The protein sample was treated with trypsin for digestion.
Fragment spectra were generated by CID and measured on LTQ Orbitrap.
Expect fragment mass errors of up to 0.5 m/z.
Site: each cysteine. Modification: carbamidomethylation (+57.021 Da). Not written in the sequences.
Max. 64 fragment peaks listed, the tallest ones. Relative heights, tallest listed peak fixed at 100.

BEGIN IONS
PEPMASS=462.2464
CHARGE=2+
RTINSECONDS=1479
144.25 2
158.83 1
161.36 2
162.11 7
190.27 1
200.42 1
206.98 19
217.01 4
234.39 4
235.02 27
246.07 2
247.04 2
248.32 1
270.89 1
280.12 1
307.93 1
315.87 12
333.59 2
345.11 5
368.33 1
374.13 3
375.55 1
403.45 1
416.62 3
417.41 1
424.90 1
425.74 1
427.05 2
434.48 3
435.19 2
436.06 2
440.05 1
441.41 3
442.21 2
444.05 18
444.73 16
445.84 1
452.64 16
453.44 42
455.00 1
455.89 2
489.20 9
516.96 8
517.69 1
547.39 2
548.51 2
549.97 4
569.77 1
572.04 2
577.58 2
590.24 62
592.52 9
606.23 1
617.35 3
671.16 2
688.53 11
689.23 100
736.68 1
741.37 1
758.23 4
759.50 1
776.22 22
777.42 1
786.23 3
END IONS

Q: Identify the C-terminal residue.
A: Lysine, symbol K.

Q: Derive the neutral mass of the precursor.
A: The expression (m/z − 1.00728) × 2 evaluates to 922.478 Da.

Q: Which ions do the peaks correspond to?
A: y3+ 374.13 | y4+ 489.20 | y5+ 590.24 | b3-H2O+ 315.87 | precursor-H2O++ 453.44

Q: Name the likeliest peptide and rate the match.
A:
- GYITDQVK (0.95)

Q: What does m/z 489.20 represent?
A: Identity of m/z 489.20: y4+ - the last 4 residues (DQVK), charge 1+.

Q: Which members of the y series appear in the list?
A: y3, y4 and y5.

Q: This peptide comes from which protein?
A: FAD:protein FMN transferase (C8U37_11115, A0A2T5IJD5), residues 182 to 189.

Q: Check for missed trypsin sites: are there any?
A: None were missed.